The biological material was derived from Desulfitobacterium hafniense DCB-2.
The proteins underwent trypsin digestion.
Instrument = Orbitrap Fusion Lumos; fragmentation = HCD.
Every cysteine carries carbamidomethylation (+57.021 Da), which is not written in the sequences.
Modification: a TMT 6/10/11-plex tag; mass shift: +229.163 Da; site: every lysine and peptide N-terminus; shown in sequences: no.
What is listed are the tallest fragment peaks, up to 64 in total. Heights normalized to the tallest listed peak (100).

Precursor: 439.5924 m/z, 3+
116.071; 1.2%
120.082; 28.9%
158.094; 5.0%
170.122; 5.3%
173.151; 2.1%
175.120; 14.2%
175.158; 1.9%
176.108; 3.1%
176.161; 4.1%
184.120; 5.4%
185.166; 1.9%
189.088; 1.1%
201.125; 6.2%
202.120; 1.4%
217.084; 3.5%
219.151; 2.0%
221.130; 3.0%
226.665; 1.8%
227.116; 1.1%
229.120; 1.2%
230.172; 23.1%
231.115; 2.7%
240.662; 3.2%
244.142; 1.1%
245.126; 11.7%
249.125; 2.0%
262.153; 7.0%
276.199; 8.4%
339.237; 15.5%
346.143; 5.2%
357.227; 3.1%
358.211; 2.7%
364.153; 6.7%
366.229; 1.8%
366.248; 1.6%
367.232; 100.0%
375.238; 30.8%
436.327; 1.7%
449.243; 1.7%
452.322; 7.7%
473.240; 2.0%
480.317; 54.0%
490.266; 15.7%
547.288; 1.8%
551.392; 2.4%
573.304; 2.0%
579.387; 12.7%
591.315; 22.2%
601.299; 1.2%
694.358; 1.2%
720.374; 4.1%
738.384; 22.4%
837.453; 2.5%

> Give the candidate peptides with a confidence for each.
HLVFTDISR, 99%

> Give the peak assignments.
imm. F (120.08), y1-NH3 (158.09), y1 (175.12), b1++ (184.12), TD-CO internal (189.09), IS internal (201.13), TD internal (217.08), FT-CO internal (221.13), DI internal (229.12), cleaved tag (230.17), FT-H2O internal (231.12), b2++ (240.66), y2-H2O (244.14), y2-NH3 (245.13), FT internal (249.13), y2 (262.15), a1 (339.24), FTD-H2O internal (346.14), y3-H2O (357.23), y3-NH3 (358.21), FTD internal (364.15), b1 (367.23), y3 (375.24), a2 (452.32), y4-NH3 (473.24), b2 (480.32), y4 (490.27), a3 (551.39), y5-H2O (573.30), b3 (579.39), y5 (591.32), y6-H2O (720.37), y6 (738.38), y7 (837.45)

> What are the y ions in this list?
y1, y2, y3, y4, y5, y6 and y7.

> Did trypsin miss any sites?
There are none.